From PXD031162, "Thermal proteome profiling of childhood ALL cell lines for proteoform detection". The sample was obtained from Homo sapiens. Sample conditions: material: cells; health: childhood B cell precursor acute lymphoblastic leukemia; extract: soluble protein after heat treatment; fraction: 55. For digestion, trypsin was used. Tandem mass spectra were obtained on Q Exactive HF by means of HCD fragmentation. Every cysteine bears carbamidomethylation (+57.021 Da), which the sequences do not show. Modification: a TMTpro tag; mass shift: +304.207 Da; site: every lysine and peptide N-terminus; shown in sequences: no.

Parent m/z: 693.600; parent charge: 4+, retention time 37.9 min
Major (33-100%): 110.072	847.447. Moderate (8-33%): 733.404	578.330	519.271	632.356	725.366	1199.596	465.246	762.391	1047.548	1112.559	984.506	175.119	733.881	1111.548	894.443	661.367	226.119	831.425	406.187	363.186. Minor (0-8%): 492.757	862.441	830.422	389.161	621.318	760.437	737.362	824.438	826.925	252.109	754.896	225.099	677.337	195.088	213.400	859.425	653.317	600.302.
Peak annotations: 175.119 y1 +R | 406.187 y3 +CA | 519.271 y4 +I | 632.356 y5 +I | 733.404 y6 +T | 847.447 y7 +N | 984.506 y8 +H | 492.757 y8^2 | 1112.559 y10 +GA | 1199.596 y11 +S | 600.302 y11^2 | 733.881 y14^2 +PAV | 762.391 y15^2 +G | 465.246 b1 +C | 578.330 b2 +L | 725.366 b3 +M(ox) | 824.438 b4 +V | 1111.548 b7 +TAD | 653.317 b9^2 +HG | 737.362 b11^2 +PA | 894.443 b15^2 | 389.161 y3-NH3 | 661.367 b3-CH4SO | 760.437 b4-CH4SO | 1047.548 b7-CH4SO | 195.088 internal HG | 226.119 internal GPA | 252.109 internal HN | 110.072 Imm-H
Top hit: CLM(ox)VTADHGPAVSGAHNTIICAR
Reliability: 0.99
PTMs: oxidation on M3
Formula: C109[13C]7H192N34[15N]2O36S3
Calculated monoisotopic mass: 2770.3638 Da
Explained intensity: 87%
Cleavages seen: 17 of 22
Observed mass: 2770.371 Da
Termini: one end was not made by the enzyme
Order not shown by the fragments: T5-D7, P10-A11, G14-A15, C21-A22